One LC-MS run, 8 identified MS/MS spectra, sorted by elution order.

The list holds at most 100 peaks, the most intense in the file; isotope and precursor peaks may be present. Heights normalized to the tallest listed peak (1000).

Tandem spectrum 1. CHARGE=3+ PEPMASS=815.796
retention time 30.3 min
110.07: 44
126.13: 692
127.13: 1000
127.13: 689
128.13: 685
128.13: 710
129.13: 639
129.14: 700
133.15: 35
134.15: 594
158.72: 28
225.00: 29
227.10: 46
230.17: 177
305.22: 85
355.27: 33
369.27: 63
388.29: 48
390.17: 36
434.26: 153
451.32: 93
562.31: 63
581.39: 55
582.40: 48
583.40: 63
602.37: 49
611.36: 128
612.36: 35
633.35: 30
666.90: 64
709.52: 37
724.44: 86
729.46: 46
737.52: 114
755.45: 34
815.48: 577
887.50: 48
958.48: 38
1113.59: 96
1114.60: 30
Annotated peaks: 451.32 y1; 611.36 y2; 724.44 y3; 887.50 y4; 1113.59 y6; 737.52 b1; 369.27 b1++; 602.37 b6++; 666.90 b7++; 709.52 a1; 227.10 int(EP); 390.17 int(PEY); 305.22 whole tag; 126.13 reporter ion; 127.13 reporter ion; 127.13 reporter ion; 128.13 reporter ion; 128.13 reporter ion; 129.13 reporter ion; 129.14 reporter ion; 133.15 reporter ion; 134.15 reporter ion; 612.36 y2 M+1; 1114.60 y6 M+1
Candidate: [TMTpro]-K[TMTpro]PAPSNEPEYLC[Carbamidomethyl]K[TMTpro]
Estimated probability: 99%
Other candidates: none found
Bond coverage: 7 of 12
Residues whose order the peaks leave open: P2-N6, P8-E9

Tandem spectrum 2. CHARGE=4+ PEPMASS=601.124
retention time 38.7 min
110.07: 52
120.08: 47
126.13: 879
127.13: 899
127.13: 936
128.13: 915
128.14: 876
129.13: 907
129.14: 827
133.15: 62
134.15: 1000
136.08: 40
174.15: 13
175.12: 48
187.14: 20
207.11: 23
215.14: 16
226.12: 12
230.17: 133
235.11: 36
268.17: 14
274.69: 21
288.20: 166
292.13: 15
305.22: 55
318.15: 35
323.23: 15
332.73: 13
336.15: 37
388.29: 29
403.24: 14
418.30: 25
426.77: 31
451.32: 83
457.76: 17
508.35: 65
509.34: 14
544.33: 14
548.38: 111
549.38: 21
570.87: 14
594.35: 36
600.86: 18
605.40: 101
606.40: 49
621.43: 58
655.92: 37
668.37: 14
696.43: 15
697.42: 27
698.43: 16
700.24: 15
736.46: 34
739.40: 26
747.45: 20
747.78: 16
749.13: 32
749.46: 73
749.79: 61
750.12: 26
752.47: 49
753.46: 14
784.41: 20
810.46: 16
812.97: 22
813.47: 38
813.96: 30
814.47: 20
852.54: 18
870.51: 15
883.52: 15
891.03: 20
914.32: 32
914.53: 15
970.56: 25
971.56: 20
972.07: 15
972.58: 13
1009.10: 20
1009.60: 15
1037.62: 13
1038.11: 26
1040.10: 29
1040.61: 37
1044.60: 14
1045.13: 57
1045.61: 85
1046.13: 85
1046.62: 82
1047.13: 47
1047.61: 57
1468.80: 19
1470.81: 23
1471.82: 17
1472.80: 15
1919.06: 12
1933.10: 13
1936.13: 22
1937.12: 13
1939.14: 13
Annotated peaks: 451.32 y1; 508.35 y2; 621.43 y3; 736.46 y4; 883.52 y5; 970.56 y6; 852.54 b2; 426.77 b2++; 891.03 b7++; 594.35 b7+++; 1933.10 b9-H2O; 120.08 imm F; 305.22 whole tag; 126.13 reporter ion; 127.13 reporter ion; 127.13 reporter ion; 128.13 reporter ion; 128.14 reporter ion; 129.13 reporter ion; 129.14 reporter ion; 133.15 reporter ion; 134.15 reporter ion; 971.56 y6 M+1
Candidate: [TMTpro]-K[TMTpro]DK[TMTpro]FSFDLGK[TMTpro]
Estimated probability: 99%
Other candidates: none found
Bond coverage: 7 of 9
Residues whose order the peaks leave open: K1-D2, K3-F4

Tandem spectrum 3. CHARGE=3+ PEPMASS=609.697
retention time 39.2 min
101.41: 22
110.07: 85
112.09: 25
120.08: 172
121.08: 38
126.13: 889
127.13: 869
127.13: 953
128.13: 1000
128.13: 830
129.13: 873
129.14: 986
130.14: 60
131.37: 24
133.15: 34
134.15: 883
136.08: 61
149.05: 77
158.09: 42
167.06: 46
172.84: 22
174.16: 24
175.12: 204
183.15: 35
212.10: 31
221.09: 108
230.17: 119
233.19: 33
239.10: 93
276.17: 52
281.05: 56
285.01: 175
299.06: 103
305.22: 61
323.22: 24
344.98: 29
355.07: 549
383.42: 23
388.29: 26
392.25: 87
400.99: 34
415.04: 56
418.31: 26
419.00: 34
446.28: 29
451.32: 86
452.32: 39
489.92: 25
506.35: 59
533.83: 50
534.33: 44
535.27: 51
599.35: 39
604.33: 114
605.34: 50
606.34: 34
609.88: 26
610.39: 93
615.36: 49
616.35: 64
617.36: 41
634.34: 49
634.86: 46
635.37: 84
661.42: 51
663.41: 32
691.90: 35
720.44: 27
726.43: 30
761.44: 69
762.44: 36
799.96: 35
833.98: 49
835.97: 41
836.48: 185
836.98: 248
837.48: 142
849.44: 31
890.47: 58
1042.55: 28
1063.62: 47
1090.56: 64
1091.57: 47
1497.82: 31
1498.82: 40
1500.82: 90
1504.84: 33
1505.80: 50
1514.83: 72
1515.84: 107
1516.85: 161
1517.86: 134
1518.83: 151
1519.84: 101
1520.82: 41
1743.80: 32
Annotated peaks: 175.12 y1; 446.28 y4; 761.44 y7; 890.47 y8; 1090.56 y10; 533.83 b4++; 599.35 b5++; 634.86 b6++; 158.09 y1-NH3; 112.09 imm R-NH3; 305.22 whole tag; 126.13 reporter ion; 127.13 reporter ion; 127.13 reporter ion; 128.13 reporter ion; 128.13 reporter ion; 129.13 reporter ion; 129.14 reporter ion; 130.14 reporter ion; 133.15 reporter ion; 134.15 reporter ion; 534.33 b4++ M+1; 762.44 y7 M+1; 1091.57 y10 M+1
Candidate: [TMTpro]-K[TMTpro]AEEMALSLAR
Estimated probability: 90%
Other candidates: none found
Bond coverage: 7 of 10
Residues whose order the peaks leave open: A2-E3, S8-A10

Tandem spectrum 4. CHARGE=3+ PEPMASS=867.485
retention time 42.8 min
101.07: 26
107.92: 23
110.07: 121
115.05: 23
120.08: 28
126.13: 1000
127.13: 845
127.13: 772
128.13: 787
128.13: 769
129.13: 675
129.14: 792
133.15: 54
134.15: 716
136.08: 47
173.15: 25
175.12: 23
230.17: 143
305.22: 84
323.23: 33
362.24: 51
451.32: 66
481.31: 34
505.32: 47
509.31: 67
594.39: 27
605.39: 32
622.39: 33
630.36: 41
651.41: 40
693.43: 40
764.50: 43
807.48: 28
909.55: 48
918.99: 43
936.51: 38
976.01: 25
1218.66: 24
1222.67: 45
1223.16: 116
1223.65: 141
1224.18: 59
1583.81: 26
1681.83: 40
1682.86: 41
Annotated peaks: 451.32 y1; 651.41 y3; 764.50 y4; 362.24 b1; 509.31 b2; 622.39 b3; 693.43 b4; 807.48 b5; 936.51 b6; 918.99 b14++; 481.31 a2; 594.39 a3; 101.07 imm Q; 120.08 imm F; 136.08 imm Y; 305.22 whole tag; 126.13 reporter ion; 127.13 reporter ion; 127.13 reporter ion; 128.13 reporter ion; 128.13 reporter ion; 129.13 reporter ion; 129.14 reporter ion; 133.15 reporter ion; 134.15 reporter ion
Candidate: [TMTpro]-GFLANEQYGALRPDLAEK[TMTpro]
Estimated probability: 99%
Other candidates: none found
Bond coverage: 9 of 17
Residues whose order the peaks leave open: Q7-D14, A16-E17

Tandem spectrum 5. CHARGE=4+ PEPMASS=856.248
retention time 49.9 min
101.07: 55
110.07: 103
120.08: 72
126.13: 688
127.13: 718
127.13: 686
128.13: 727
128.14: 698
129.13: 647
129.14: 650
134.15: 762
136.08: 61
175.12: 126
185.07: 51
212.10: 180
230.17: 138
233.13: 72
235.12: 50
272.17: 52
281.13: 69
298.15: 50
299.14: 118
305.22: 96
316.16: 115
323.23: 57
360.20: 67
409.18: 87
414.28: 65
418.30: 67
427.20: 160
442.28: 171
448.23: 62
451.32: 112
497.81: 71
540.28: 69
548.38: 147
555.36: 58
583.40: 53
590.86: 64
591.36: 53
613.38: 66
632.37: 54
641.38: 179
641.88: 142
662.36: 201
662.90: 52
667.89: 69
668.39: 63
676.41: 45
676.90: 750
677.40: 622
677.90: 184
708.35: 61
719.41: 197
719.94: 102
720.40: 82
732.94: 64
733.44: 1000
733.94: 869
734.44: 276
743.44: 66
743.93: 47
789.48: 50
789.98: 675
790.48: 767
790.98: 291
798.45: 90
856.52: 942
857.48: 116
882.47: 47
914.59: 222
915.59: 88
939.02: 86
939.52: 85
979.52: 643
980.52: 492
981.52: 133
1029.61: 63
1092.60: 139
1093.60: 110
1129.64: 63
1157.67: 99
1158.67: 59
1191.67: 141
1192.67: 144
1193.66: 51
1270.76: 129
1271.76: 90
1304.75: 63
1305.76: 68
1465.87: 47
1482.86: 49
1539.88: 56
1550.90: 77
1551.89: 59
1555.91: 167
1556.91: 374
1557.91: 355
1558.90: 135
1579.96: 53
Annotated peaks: 175.12 y1; 272.17 y2; 360.20 y6++; 882.47 y7; 979.52 y8; 1092.60 y9; 1191.67 y10; 1304.75 y11; 497.81 b3++; 590.86 b4++; 641.38 b5++; 676.90 b6++; 1465.87 b7; 733.44 b7++; 789.98 b8++; 1270.76 b17++; 632.37 b5-H2O++; 667.89 b6-H2O++; 212.10 int(PN); 235.12 int(PH); 281.13 int(PNS-H2O); 299.14 int(PNS); 427.20 int(PNSQ); 448.23 int(PHNV); 540.28 int(PNSQL); 708.35 int(PYPHNV); 101.07 imm Q; 110.07 imm H; 136.08 imm Y; 305.22 whole tag; 126.13 reporter ion; 127.13 reporter ion; 127.13 reporter ion; 128.13 reporter ion; 128.14 reporter ion; 129.13 reporter ion; 129.14 reporter ion; 134.15 reporter ion; 591.36 b4++ M+1; 641.88 b5++ M+1; 668.39 b6-H2O++ M+1; 677.40 b6++ M+1; 677.90 b6++ M+2; 733.94 b7++ M+1; 734.44 b7++ M+2; 790.48 b8++ M+1; 790.98 b8++ M+2; 980.52 y8 M+1; 981.52 y8 M+2; 1093.60 y9 M+1; 1192.67 y10 M+1; 1305.76 y11 M+1
Candidate: [TMTpro]-K[TMTpro]QEWTAIIPNSQLIVIPYPHNVPR
Estimated probability: 99%
Other candidates: none found
Bond coverage: 14 of 23
Residues whose order the peaks leave open: K1-E3, P9-L13, P19-V22
Likely also present: [TMTpro]-HLQDLFAPLVVR (2+), giving 555.36 b2; 583.40 y5; 798.45 b4; 914.59 y8; 1029.61 y9; 1129.64 b7; 1157.67 y10

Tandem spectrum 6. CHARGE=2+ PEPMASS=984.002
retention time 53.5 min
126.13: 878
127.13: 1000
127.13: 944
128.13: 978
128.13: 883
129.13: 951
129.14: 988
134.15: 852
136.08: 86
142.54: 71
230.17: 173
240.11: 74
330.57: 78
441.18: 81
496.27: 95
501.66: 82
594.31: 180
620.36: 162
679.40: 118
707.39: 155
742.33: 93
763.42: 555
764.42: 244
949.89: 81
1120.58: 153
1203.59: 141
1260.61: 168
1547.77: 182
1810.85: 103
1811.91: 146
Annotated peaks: 763.42 y7; 1203.59 y11; 1260.61 y12; 1547.77 y15; 594.31 b3; 707.39 b4; 679.40 a4; 441.18 int(PPMD); 126.13 reporter ion; 127.13 reporter ion; 127.13 reporter ion; 128.13 reporter ion; 128.13 reporter ion; 129.13 reporter ion; 129.14 reporter ion; 134.15 reporter ion; 764.42 y7 M+1
Candidate: [TMTpro]-DSSLGPPMDMLSSLGR
Estimated probability: 90%
Other candidates: none found
Bond coverage: 5 of 15
Residues whose order the peaks leave open: P6-D9, M10-R16

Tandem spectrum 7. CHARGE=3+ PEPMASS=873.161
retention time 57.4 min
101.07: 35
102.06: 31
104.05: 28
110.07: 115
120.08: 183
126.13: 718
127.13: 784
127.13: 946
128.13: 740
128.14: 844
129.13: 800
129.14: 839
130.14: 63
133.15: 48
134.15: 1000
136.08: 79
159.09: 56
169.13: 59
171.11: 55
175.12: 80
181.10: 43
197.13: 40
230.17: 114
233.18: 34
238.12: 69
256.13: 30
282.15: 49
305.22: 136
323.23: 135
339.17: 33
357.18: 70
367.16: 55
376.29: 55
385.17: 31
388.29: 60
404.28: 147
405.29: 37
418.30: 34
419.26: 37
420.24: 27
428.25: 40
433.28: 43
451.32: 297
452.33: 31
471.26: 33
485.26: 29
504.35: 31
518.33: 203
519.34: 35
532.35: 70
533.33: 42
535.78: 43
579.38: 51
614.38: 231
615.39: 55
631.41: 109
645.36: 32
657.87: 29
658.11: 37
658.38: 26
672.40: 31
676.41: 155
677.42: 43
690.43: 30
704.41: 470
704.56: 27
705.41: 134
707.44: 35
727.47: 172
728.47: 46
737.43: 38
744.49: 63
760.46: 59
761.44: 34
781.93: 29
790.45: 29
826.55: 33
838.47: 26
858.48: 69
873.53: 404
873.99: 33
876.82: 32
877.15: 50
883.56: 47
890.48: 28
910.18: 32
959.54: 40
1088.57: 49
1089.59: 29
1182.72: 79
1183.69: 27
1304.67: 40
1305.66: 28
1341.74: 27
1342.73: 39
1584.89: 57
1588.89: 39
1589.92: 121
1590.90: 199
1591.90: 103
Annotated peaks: 451.32 y1; 614.38 y2; 727.47 y3; 826.55 y4; 883.56 y5; 1182.72 y8; 404.28 b1; 518.33 b2; 704.41 b3; 858.48 b5; 959.54 b6; 1088.57 b7; 1304.67 b9-H2O; 376.29 a1; 676.41 a3; 238.12 int(PGT-H2O); 256.13 int(PGT); 357.18 int(PTTG); 385.17 int(PGTE); 102.06 imm E; 120.08 imm F; 136.08 imm Y; 159.09 imm W; 305.22 whole tag; 126.13 reporter ion; 127.13 reporter ion; 127.13 reporter ion; 128.13 reporter ion; 128.14 reporter ion; 129.13 reporter ion; 129.14 reporter ion; 130.14 reporter ion; 133.15 reporter ion; 134.15 reporter ion; 405.29 b1 M+1; 452.33 y1 M+1; 519.34 b2 M+1; 615.39 y2 M+1; 677.42 a3 M+1; 705.41 b3 M+1
Candidate: [TMTpro]-VNWPGTEFSLPTTGVLYK[TMTpro]
Estimated probability: 99%
Other candidates: none found
Bond coverage: 12 of 17
Residues whose order the peaks leave open: P4-G5, F8-L10, P11-T13

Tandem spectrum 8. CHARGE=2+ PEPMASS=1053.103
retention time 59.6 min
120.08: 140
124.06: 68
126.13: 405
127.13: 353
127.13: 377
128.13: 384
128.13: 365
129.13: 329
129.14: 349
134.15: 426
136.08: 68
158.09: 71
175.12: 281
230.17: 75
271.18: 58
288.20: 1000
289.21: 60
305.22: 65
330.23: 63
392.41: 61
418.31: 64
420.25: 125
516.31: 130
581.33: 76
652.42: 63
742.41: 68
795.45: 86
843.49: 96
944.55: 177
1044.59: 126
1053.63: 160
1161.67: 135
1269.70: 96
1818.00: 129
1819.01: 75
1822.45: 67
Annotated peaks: 175.12 y1; 288.20 y2; 516.31 y4; 944.55 y8; 1269.70 y11; 843.49 y14++; 420.25 b1; 1161.67 b7; 581.33 b7++; 795.45 b11++; 1818.00 b13; 158.09 y1-NH3; 271.18 y2-NH3; 1044.59 p-NH3++; 120.08 imm F; 305.22 whole tag; 126.13 reporter ion; 127.13 reporter ion; 127.13 reporter ion; 128.13 reporter ion; 128.13 reporter ion; 129.13 reporter ion; 129.14 reporter ion; 134.15 reporter ion; 289.21 y2 M+1; 1819.01 b13 M+1
Candidate: [TMTpro]-DIFRPLDILSDLDLR
Estimated probability: 90%
Other candidates: none found
Bond coverage: 6 of 14
Residues whose order the peaks leave open: I2-R4, P5-D7, I8-D11, L12-D13

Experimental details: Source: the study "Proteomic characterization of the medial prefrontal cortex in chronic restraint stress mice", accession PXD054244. The origin of the sample is Mus musculus. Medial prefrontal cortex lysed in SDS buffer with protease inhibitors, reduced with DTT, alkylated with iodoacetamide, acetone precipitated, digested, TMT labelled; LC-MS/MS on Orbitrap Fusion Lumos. The peptides result from digestion with trypsin. Measured on Orbitrap Fusion Lumos.